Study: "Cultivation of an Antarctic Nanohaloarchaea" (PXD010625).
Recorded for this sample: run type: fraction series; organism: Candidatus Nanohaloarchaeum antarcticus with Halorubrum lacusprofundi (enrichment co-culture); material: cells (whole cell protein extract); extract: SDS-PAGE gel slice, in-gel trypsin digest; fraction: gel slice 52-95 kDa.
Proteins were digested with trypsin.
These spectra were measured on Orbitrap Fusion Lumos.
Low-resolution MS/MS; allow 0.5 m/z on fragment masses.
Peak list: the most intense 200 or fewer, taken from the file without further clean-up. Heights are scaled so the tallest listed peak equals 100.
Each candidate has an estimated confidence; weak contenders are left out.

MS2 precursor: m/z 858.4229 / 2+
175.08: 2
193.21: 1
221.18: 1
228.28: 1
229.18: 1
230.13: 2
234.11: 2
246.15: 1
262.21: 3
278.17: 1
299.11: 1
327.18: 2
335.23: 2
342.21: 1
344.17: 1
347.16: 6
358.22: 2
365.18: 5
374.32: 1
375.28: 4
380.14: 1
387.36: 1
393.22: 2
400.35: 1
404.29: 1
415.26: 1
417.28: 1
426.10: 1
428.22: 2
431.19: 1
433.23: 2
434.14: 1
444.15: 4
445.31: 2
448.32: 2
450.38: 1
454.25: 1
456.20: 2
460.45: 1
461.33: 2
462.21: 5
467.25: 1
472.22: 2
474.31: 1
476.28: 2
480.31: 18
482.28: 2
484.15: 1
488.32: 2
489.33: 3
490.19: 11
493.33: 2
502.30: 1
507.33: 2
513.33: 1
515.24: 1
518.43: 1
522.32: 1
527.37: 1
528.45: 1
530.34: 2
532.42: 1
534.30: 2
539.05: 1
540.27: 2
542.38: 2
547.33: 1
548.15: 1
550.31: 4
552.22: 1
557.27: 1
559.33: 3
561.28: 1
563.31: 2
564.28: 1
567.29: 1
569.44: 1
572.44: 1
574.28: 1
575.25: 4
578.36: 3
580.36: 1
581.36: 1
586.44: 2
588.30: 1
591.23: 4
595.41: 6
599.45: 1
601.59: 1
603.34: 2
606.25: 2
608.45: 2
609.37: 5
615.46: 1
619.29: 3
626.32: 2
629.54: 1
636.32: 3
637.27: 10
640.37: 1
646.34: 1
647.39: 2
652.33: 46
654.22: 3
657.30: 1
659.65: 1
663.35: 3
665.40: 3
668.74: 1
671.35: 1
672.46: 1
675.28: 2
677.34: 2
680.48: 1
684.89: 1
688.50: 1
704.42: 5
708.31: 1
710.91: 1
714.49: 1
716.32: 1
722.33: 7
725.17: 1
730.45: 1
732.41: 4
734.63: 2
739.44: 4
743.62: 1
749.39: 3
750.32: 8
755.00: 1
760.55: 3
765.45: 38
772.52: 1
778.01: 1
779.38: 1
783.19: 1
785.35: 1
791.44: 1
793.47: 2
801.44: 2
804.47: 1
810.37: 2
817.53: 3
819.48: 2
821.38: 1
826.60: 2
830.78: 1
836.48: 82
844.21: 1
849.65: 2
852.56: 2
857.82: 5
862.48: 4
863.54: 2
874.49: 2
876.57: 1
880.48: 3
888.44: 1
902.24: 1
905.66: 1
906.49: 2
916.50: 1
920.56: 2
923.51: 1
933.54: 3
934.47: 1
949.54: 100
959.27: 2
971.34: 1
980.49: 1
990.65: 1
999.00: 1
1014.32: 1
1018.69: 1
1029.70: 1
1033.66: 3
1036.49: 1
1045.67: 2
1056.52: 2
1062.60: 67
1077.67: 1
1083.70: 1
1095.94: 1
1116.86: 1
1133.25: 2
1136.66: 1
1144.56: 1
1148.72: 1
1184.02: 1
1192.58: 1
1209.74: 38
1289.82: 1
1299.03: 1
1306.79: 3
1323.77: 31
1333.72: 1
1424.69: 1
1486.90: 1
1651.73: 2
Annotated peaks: b3 (230.13); a4 (365.18); y4-H2O (462.21); y4 (480.31); b5-H2O (489.33); b5-NH3 (490.19); b5 (507.33); y5-NH3 (578.36); y5 (595.41); a6 (626.32); b6-H2O (636.32); b6-NH3 (637.27); y6 (652.33); b6 (654.22); a7 (739.44); b7-H2O (749.39); b7-NH3 (750.32); y7 (765.45); y8-NH3 (819.48); y8 (836.48); precursor-H2O++ (849.65); b8-H2O (862.48); b8-H2O 13C (863.54); b8 (880.48); b9-H2O (933.54); y9 (949.54); y10 (1062.60); y11 (1209.74); y12 (1323.77)
Proposed peptide: GDGYNFLLALGDSFAR
Reliability: 0.99
Alternative assignments: none
Mods: none; Molecular formula: C78H114N20O24; Theoretical neutral mass: 1714.8315 Da; Bond coverage: 10 of 15; Measured neutral mass: 1714.831 Da; Order taken from the database: G1-G3, S13-R16